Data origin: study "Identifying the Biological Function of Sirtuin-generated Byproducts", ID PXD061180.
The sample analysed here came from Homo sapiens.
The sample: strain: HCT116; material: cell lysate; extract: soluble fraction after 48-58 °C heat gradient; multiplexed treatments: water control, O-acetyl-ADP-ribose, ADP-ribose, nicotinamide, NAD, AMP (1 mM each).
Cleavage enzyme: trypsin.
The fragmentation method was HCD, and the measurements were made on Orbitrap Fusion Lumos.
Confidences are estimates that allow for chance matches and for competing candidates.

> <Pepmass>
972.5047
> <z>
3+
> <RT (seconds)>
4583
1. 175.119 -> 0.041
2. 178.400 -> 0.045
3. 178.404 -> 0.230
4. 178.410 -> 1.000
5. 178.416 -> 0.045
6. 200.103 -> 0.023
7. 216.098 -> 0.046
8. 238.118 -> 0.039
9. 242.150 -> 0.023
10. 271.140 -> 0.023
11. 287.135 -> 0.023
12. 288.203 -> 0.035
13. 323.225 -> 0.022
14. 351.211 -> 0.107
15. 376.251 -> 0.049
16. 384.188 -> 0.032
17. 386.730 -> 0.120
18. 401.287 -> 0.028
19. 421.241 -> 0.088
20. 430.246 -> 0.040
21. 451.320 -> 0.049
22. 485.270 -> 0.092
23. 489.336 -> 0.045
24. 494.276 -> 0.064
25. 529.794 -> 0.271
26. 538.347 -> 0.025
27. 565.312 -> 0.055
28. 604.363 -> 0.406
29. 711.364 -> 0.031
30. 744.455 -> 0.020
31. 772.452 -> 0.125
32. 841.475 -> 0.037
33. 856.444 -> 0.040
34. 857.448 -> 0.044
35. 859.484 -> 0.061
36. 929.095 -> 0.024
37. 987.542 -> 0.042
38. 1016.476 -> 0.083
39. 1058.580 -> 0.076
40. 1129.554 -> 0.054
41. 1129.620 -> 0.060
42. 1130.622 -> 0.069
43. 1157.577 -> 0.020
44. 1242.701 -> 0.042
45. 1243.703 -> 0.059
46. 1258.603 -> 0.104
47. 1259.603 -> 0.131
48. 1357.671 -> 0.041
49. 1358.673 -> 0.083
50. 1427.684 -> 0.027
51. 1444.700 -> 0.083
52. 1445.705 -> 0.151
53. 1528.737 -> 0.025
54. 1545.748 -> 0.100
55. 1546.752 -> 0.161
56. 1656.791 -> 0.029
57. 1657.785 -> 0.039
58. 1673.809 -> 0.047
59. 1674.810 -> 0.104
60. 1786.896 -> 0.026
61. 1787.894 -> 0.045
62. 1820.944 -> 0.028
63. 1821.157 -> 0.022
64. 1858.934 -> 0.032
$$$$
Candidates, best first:
* [TMTpro]-ALDPASQAALQTSVELC[Carbamidomethyl]C[Carbamidomethyl]GTHLLR, confident
Calculated monoisotopic mass: 2914.4966 Da
Precursor error: -1.5 ppm
Intensity explained: 45%
Cleavages seen: 20 of 23
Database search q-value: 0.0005
Source protein: Alanine--tRNA ligase, mitochondrial (AARS2, Q5JTZ9)
Organism: Homo sapiens
Annotated peaks: b3 (604.36); y13 isotope (1546.75); y10 isotope (1259.60); b5 (772.45); y10 (1258.60); y13 (1545.75); y12 (1444.70); y8 (1016.48); b8 (1058.58); b9 isotope (1130.62); b6 (859.48); b9 (1129.62); b10 isotope (1243.70); y9 (1129.55); b1 (376.25); y14 (1673.81); b2 (489.34); y15 isotope (1787.89); y7 isotope (857.45); b10 (1242.70); b7 (987.54); y11 (1357.67); y1 (175.12); y7 (856.44); y14-NH3 isotope (1657.79); b6-H2O (841.48); y2 (288.20); internal PASQ (384.19); y14-NH3 (1656.79); y3 (401.29); y12-NH3 (1427.68); y15 (1786.90); y13-NH3 (1528.74); y4 (538.35); internal QAA (271.14); internal ASQ (287.14); a5 (744.46)